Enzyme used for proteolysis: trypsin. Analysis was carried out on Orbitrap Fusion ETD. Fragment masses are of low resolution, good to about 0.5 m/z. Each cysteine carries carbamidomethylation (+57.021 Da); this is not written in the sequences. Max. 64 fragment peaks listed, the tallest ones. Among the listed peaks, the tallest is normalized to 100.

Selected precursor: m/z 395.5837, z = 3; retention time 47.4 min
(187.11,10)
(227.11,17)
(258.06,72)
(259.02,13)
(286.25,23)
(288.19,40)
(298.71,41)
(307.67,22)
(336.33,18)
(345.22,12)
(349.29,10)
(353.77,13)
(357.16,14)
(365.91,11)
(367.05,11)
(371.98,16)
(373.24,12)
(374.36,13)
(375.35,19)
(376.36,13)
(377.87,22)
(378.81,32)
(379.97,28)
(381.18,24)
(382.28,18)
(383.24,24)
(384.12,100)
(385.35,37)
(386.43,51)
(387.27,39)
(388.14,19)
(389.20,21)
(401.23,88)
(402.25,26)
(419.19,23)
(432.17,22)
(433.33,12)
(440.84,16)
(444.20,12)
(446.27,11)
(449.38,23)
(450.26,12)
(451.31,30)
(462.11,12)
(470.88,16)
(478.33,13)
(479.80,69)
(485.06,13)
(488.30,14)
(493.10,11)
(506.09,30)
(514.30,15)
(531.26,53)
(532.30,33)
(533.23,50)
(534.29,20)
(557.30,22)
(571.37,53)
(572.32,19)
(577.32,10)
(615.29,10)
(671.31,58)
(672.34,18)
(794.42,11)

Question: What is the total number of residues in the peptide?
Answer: 11 residues long.

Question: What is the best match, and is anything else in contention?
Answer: IIATSQGLLIR 99%

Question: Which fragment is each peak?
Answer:
288.19,y2
401.23,y3
514.30,y4
571.37,y5
286.25,y5^2
444.20,y8^2
479.80,y9^2
227.11,b2
307.67,b6^2
671.31,b7
336.33,b7^2
449.38,b9^2
506.09,b10^2
298.71,b6-H2O^2
402.25,y3+i
572.32,y5+i
672.34,b7+i

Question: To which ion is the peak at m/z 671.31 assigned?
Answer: For m/z 671.31, the assignment is b7: the first 7 residues (IIATSQG), charge 1+.